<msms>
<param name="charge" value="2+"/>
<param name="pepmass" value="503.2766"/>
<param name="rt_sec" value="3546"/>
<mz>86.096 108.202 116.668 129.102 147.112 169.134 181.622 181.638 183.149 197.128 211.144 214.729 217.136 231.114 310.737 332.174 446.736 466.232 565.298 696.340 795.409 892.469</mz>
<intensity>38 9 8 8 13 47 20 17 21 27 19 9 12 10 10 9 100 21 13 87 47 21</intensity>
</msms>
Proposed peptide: LPVMVMSTK
Chance of being right: 0.99
Other possibilities: none close
Formula: C44H80N10O12S2; Monoisotopic mass: 1004.5399 Da; Error: -1.2 ppm; Bonds covered: 6 of 8; Order not shown by the fragments: M6-T8
Annotation: 86.10 = imm L/I, 129.10 = y1-18, 147.11 = y1, 169.13 = PV-28 internal, 183.15 = a2, 197.13 = PV internal, 211.14 = b2, 231.11 = VM internal, 446.74 = y8(2+), 466.23 = y4, 565.30 = y5, 696.34 = y6, 795.41 = y7, 892.47 = y8

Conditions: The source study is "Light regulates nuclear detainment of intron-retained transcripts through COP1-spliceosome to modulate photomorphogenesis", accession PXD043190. The sample derives from Arabidopsis thaliana. Sample conditions: genotype: DCS3 overexpression (HA tag); treatment: immunoprecipitation bait DCS3 (HA tag). Proteolysis was carried out with trypsin. Fragmentation by HCD; spectra measured on Orbitrap Fusion.